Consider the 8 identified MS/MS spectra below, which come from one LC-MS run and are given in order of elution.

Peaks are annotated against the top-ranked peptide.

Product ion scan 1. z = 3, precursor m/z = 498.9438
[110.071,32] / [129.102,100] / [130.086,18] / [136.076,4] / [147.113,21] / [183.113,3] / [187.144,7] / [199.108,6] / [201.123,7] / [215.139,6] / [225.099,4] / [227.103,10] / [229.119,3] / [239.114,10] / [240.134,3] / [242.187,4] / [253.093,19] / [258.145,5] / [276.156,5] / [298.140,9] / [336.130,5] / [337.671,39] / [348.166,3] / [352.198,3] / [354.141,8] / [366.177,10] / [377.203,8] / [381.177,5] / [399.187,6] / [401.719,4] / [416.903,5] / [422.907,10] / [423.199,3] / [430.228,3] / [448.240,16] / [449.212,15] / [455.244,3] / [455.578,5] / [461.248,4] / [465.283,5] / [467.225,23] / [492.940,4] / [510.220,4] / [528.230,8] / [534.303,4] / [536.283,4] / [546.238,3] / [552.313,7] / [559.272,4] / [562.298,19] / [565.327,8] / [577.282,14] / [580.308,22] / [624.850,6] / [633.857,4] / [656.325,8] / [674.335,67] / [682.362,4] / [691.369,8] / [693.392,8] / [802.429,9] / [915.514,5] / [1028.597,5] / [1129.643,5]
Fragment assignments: 129.102 y1-H2O | 674.335 y6 | 337.671 y6++ | 110.071 imm H | 467.225 b4 | 580.308 b5 | 147.113 y1 | 562.298 b5-H2O | 253.093 internal DH | 130.086 y1-NH3 | 448.240 y4 | 449.212 b4-H2O | 577.282 y5 | 422.907 y11+++ | 366.177 b3 | 227.103 internal PE | 239.114 internal HT | 802.429 y7 | 298.140 internal PEA | 693.392 b6 | 691.369 y12++ | 565.327 y10++ | 528.230 internal PEATE | 656.325 y6-H2O | 354.141 internal DHT | 377.203 y3 | 187.144 internal TL-CO | 552.313 a5 | 201.123 a2 | 399.187 internal PEAT | 199.108 internal PE-CO | 624.850 y11-H2O++ | 215.139 internal TL | 258.145 y2-H2O | 1129.643 y10 | 915.514 y8 | 336.130 internal DHT-H2O | 276.156 y2 | 1028.597 y9 | 465.283 internal HTLL | 682.362 y12-H2O++ | 633.857 y11++ | 559.272 y5-H2O | 401.719 y7++ | 242.187 internal LK | 225.099 internal DH-CO | 492.940 parent-H2O+++ | 461.248 y12+++ | 229.119 b2 | 352.198 internal HTL | 430.228 y4-H2O | 348.166 b3-H2O
Peptide: IDHTLLKPEATEK (very strong)
From protein: Deoxyribose-phosphate aldolase (deoC, A0A857DHH7) | Location: 7-19 | Order not shown by the fragments: none

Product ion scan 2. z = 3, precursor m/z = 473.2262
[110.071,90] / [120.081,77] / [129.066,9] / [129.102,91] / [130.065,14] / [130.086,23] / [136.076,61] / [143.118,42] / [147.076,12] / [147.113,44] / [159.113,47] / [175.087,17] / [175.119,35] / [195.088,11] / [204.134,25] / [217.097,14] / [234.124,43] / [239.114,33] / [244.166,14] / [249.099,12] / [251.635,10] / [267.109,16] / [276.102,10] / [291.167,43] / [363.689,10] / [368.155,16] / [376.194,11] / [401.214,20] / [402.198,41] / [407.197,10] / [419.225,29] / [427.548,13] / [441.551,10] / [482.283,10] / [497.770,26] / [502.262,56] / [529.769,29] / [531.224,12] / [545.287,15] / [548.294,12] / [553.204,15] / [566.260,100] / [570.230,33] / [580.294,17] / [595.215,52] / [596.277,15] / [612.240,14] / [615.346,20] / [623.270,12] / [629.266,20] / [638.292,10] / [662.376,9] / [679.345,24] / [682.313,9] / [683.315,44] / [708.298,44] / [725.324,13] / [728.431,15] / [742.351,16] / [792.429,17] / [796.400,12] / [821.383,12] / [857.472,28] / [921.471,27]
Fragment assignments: 129.102 y1-H2O | 110.071 imm H | 147.113 y1 | 130.086 y1-NH3 | 147.076 a2 | 623.270 y5 | 407.197 y3 | 682.313 b6
Peptide: SSQHIELTDMEK (strong)
From protein: Flagellar motor switch phosphatase FliY (fliY, A0A857DLH7) | Location: 33-44 | Order not shown by the fragments: S1-E6, T8-D9, M10-E11

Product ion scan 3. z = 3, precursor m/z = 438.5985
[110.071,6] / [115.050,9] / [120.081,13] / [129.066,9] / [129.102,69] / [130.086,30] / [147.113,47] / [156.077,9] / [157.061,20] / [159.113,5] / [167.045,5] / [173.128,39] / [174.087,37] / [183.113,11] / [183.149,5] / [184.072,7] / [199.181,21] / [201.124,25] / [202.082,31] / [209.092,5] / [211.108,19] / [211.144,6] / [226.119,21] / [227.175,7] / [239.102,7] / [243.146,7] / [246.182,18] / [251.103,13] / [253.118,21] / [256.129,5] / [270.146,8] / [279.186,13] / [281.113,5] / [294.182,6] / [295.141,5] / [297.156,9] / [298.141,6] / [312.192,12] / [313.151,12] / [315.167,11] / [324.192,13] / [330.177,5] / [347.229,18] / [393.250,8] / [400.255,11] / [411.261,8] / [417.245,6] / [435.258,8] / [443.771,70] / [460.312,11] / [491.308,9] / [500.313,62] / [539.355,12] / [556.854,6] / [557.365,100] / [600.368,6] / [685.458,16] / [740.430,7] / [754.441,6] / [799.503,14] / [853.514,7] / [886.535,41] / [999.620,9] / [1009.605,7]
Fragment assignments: 557.365 y5 | 443.771 y8++ | 129.102 y1-H2O | 500.313 y9++ | 147.113 y1 | 886.535 y8 | 173.128 internal SL-CO | 174.087 a2 | 202.082 b2 | 130.086 y1-NH3 | 201.124 internal SL | 199.181 internal LL-CO | 246.182 y2 | 347.229 y3 | 685.458 y6 | 799.503 y7 | 279.186 y5++ | 539.355 y5-H2O | 312.192 internal PLT | 400.255 y7++ | 460.312 y4 | 315.167 b3 | 183.113 internal SL-H2O | 297.156 b3-H2O | 999.620 y9 | 491.308 y9-H2O++ | 435.258 y8-NH3++ | 411.261 internal PLTV | 227.175 internal LL | 243.146 internal NK | 184.072 b2-H2O | 556.854 y10++ | 600.368 y11++ | 294.182 internal PLT-H2O | 211.144 internal PL | 298.141 b3-NH3 | 330.177 internal SNK | 183.149 internal PL-CO
Peptide: NSLLSNKPLTVK (very strong)
From protein: Tyrosine--tRNA ligase (tyrS, A0A857DPG7) | Location: 43-54 | Order not shown by the fragments: none

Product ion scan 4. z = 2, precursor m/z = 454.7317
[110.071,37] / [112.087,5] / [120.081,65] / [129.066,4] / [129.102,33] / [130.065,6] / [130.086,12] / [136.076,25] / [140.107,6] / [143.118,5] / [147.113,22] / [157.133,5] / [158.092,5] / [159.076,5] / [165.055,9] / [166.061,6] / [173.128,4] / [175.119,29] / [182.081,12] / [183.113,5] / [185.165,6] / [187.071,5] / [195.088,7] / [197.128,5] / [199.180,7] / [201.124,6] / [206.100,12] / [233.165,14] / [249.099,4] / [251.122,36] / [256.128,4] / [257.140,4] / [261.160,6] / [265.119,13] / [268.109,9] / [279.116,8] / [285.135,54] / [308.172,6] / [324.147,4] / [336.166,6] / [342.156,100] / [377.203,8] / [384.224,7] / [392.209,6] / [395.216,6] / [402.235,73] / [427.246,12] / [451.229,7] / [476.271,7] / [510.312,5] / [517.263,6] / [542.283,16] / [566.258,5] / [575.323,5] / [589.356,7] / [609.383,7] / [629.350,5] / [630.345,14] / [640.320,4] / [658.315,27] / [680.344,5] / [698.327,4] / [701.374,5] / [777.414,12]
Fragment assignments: 402.235 y4 | 120.081 imm F | 251.122 a2 | 129.102 y1-H2O | 147.113 y1 | 630.345 y6 | 130.086 y1-NH3 | 777.414 y7 | 279.116 b2 | 384.224 y4-H2O | 517.263 y5 | 256.128 internal PGT
Peptide: MFIDPGTK (very strong)
From protein: Large ribosomal subunit assembly factor BipA (typA, A0A857DKS0) | Location: 510-517 | Order not shown by the fragments: P5-T7

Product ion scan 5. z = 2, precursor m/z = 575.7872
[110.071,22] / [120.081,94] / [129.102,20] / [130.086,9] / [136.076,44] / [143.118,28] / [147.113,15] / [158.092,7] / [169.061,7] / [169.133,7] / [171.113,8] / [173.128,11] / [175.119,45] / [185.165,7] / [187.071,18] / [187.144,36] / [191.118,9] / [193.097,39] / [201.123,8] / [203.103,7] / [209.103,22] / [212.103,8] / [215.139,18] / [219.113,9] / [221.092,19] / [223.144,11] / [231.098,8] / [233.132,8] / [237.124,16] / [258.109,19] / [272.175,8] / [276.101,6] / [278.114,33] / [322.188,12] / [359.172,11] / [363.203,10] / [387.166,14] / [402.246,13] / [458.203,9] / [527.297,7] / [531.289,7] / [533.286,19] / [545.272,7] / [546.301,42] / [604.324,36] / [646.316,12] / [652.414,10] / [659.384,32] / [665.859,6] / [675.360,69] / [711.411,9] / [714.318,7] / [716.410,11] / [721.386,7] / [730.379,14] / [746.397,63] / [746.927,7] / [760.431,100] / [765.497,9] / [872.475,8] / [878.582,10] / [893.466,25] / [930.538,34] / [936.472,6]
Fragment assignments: 120.081 imm F | 675.360 y7 | 746.397 y8 | 175.119 y1 | 604.324 y6 | 893.466 y9 | 533.286 y5 | 258.109 b3 | 187.071 b2 | 387.166 b4-H2O | 402.246 y4 | 359.172 internal MGGI | 458.203 b5-H2O | 158.092 y1-NH3 | 169.061 b2-H2O
Peptide: EGAFAAAMGGIR (very strong)
From protein: Mycofactocin maturase MftC (nirJ1, A0A857DNN9) | Location: 157-168 | Order not shown by the fragments: E1-G2, G9-I11
Likely co-fragmented peptide: GYGITLGNSLR/2 at m/z 575.81, with 221.092 b2 | 278.114 b3 | 546.301 y5 | 659.384 y6 | 760.431 y7 | 930.538 y9

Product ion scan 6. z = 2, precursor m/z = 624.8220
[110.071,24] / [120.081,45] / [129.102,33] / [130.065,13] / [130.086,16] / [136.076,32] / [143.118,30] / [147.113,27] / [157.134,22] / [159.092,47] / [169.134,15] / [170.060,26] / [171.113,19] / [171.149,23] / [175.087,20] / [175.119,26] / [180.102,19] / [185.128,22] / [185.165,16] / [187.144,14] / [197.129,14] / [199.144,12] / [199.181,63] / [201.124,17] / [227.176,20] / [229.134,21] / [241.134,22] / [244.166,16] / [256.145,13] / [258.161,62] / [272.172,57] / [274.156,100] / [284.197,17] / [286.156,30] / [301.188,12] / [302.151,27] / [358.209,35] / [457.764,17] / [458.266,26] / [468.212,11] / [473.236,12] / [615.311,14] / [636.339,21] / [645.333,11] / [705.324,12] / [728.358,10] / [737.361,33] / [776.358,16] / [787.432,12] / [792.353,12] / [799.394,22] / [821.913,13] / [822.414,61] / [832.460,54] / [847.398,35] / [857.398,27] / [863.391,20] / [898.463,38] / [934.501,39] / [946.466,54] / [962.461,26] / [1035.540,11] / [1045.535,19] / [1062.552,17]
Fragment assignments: 159.092 imm W | 120.081 imm F | 934.501 y7 | 175.119 y1 | 1045.535 y8-NH3 | 1062.552 y8 | 787.432 y6
Peptide: WQFLEEQIR (strong)
From protein: Histidine--tRNA ligase (hisS, A0A857DJ49) | Location: 20-28 | Order not shown by the fragments: L4-I8

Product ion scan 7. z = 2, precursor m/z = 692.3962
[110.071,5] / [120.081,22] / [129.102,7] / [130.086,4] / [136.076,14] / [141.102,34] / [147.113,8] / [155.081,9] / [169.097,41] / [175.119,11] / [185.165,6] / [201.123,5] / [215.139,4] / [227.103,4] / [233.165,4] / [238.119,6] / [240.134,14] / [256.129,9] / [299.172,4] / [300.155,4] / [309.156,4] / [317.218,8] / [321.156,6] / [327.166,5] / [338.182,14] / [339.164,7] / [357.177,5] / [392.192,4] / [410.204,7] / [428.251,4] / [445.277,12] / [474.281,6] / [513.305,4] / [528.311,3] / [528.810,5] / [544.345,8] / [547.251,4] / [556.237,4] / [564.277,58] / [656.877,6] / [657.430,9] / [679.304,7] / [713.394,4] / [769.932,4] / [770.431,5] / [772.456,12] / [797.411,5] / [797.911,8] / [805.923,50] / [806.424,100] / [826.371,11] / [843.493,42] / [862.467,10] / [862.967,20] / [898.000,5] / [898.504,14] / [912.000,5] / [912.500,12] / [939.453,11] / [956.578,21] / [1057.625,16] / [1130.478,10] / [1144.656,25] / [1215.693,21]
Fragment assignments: 843.493 y8 | 169.097 b2 | 141.102 a2 | 1144.656 y11 | 1215.693 y12 | 956.578 y9 | 1057.625 y10 | 240.134 b3 | 772.456 y7 | 445.277 y4 | 657.430 y6 | 256.129 internal PAS | 147.113 y1 | 544.345 y5 | 317.218 y3 | 410.204 b5-H2O | 129.102 y1-H2O | 238.119 internal PAS-H2O | 656.877 y13++ | 327.166 b4 | 357.177 internal PAST | 299.172 a4 | 428.251 y4-NH3 | 130.086 y1-NH3 | 309.156 b4-H2O | 300.155 internal IAD
Peptide: APASTIADLVQGIK (very strong)
From protein: UDP-glucose 4-epimerase (GQ588_09995, A0A857DKB4) | Location: 226-239 | Order not shown by the fragments: G12-I13

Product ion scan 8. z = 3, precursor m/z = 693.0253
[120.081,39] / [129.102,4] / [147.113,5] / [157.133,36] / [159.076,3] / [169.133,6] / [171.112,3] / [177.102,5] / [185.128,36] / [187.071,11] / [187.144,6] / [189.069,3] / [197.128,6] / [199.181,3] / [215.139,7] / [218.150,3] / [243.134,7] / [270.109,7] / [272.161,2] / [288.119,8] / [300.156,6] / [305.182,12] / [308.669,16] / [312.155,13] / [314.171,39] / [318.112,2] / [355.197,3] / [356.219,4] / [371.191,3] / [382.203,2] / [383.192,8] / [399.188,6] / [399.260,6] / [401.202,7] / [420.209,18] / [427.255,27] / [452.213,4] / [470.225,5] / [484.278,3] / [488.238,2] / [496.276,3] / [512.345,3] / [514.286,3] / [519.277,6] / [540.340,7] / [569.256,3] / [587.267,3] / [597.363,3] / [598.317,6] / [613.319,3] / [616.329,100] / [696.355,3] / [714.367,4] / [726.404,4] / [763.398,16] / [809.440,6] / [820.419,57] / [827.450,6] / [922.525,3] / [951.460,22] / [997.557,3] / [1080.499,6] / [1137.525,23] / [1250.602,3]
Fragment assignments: 616.329 y6 | 820.419 y8 | 314.171 b3 | 120.081 imm F | 185.128 b2 | 157.133 a2 | 427.255 b4 | 1137.525 y11 | 951.460 y9 | 420.209 y4 | 763.398 y7 | 308.669 y6++ | 312.155 internal PVD | 305.182 y3 | 187.071 internal GE | 288.119 internal GET | 215.139 internal TL | 243.134 internal LE | 540.340 b5 | 270.109 internal GET-H2O | 401.202 internal IGET | 809.440 b8-H2O | 197.128 internal PV | 399.260 a4 | 519.277 y5 | 300.156 y6-NH3++ | 399.188 internal PVDS | 169.133 internal PV-CO | 598.317 y6-H2O | 1080.499 y10 | 187.144 internal TL-CO | 827.450 b8 | 470.225 internal PVDSA | 147.113 y1 | 726.404 b7 | 356.219 internal LEI | 129.102 y1-H2O | 512.345 a5 | 171.112 internal IG | 159.076 internal SA | 218.150 y2 | 189.069 internal MG | 1250.602 y12 | 597.363 b6 | 997.557 b10 | 922.525 b9-H2O | 272.161 internal TLG | 318.112 internal GEM | 382.203 y7++
Peptide: ALEIIGETLGEMGFPVDSAK (very strong)
From protein: Aminotransferase class V-fold PLP-dependent enzyme (GQ588_14475, A0A857DK66) | Location: 356-375 | Order not shown by the fragments: A1-L2

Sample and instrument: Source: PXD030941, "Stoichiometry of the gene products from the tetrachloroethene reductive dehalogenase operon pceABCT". This one is from Dehalobacter restrictus. Protease used: trypsin. Note that the data were acquired on Orbitrap Exploris 480 with HCD fragmentation.